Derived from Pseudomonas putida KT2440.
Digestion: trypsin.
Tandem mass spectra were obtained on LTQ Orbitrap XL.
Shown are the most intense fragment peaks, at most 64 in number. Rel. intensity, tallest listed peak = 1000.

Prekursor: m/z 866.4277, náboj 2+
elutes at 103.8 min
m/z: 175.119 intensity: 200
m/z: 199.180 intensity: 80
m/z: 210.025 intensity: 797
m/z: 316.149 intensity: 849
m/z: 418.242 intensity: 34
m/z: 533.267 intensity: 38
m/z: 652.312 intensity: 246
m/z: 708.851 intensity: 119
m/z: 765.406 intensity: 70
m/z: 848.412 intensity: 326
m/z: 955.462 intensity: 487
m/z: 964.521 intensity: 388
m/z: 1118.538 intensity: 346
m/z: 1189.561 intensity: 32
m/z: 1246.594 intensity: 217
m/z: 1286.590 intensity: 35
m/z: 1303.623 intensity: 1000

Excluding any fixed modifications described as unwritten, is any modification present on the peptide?
No modifications to list.

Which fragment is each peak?
ion	m/z
y1	175.119
y3	418.242
y4	533.267
y7	848.412
y10	1118.538
y11	1189.561
y12	1246.594
y13	1303.623
y13(2+)	652.312
y14(2+)	708.851
y15(2+)	765.406
b3	316.149
y13-NH3	1286.590

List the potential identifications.
SDLIGGAGNVSLDDKDR
Estimated probability: 0.99

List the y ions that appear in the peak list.
y1, y3, y4, y7, y10, y11, y12, y13, y14 and y15.

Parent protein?
N-acetylmuramoyl-L-alanine amidase AmiC (amiC, Q88DD0), residues 292 to 308.

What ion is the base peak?
m/z 1303.623 is assigned as y13, that is, the last 13 residues (GGAGNVSLDDKDR), charge 1+.